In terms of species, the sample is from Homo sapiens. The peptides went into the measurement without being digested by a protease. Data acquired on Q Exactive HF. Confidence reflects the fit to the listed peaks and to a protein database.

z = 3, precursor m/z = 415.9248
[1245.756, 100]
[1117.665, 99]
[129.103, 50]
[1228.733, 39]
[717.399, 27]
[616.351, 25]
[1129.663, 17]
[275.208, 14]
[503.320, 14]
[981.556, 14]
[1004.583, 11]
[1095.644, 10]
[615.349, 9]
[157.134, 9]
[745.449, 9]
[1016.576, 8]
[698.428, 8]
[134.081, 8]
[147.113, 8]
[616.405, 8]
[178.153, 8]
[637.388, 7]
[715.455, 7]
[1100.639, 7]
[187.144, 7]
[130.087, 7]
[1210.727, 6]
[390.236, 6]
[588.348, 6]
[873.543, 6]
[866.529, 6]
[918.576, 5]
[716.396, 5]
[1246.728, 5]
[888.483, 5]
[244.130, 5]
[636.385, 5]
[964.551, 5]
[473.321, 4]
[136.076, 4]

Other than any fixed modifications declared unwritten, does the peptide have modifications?
Modifications to report: none.

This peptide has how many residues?
Residue count: 10.

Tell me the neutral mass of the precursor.
Neutral mass = 3 × (m/z − 1.00728) = 1244.753 Da.

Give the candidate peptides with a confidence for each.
{"KLMKEILDKK": "99%"}

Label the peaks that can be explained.
y1-H2O+ 129.103
y1-NH3+ 130.087
y1+ 147.113
y2+ 275.208
y3+ 390.236
y4+ 503.320
y5+ 616.405
y6+ 745.449
y7+ 873.543
y8+ 1004.583
y9-NH3+ 1100.639
y9+ 1117.665
precursor+ 1245.756

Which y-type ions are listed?
y1, y2, y3, y4, y5, y6, y7, y8 and y9.

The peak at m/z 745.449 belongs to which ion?
For m/z 745.449, the assignment is y6+: the last 6 residues (EILDKK), charge 1+.